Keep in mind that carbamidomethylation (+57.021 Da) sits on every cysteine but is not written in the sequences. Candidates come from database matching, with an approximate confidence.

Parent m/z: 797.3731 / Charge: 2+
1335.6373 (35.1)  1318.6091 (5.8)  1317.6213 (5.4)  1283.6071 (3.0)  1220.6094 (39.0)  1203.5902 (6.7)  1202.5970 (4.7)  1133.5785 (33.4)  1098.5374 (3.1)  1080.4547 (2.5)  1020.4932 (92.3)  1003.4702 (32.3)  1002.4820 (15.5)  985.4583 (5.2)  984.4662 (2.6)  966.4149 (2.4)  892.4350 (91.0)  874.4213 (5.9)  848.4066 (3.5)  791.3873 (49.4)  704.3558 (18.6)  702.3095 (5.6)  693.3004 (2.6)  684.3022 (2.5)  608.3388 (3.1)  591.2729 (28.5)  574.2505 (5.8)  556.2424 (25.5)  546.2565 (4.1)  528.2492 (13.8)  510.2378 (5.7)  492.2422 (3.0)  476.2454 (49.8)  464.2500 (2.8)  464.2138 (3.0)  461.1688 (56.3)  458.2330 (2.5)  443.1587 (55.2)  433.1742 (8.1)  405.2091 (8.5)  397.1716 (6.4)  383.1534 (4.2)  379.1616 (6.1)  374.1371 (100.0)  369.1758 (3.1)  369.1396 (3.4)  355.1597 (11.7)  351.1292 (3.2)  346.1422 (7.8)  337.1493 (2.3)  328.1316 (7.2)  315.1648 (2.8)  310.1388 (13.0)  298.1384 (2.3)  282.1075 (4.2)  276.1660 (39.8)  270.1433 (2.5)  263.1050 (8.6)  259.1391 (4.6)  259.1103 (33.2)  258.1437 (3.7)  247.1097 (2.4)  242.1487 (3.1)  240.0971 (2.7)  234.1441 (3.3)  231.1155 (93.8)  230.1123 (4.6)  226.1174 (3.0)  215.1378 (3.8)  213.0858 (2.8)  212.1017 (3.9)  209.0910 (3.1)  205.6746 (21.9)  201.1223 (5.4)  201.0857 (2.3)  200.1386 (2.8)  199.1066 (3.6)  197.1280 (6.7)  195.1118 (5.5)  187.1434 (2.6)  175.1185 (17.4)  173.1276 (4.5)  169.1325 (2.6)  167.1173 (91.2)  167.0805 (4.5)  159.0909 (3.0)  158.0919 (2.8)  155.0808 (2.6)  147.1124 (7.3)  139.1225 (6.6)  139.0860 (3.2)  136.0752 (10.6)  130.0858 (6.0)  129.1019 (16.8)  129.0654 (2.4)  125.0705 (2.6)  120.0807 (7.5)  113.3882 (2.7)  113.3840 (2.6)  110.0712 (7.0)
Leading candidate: [Formyl]-MVDSLQTSLDAETR - 0.85
Mods: formylation on the N-terminus; Chemical formula: C64H108N18O27S; Calculated mass: 1592.7352 Da; Precursor mass error: -2.2 ppm; Intensity explained: 72%; Cleavages seen: 12 of 13; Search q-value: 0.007; Order not shown by the fragments: M1-V2
Annotated peaks:
158.09,y1-NH3
173.13,SL-CO internal
175.12,y1
201.09,AE internal
201.12,SL internal
212.10,QT-H2O internal
230.11,QT internal
231.12,a2
242.15,LQ internal
259.11,b2
259.14,y2-NH3
276.17,y2
346.14,a3
374.14,b3
405.21,y3
433.17,a4
443.16,b4-H2O
458.23,y4-H2O
461.17,b4
476.25,y4
546.26,a5
556.24,b5-H2O
574.25,b5
591.27,y5
684.30,b6-H2O
702.31,b6
704.36,y6
791.39,y7
874.42,y8-H2O
892.44,y8
985.46,b9-H2O
1002.48,y9-H2O
1003.47,b9
1020.49,y9
1133.58,y10
1202.60,y11-H2O
1203.59,y11-NH3
1220.61,y11
1317.62,y12-H2O
1335.64,y12

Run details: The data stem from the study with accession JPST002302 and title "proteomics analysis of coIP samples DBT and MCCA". The sample derives from Mus musculus. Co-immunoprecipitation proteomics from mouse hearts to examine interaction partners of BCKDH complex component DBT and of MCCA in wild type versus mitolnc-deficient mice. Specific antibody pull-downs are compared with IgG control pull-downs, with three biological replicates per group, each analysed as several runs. Sample conditions: genotype: wild type; treatment: anti-MCCA antibody pull-down. The digestion used trypsin. Which instrument and fragmentation? Q Exactive and HCD.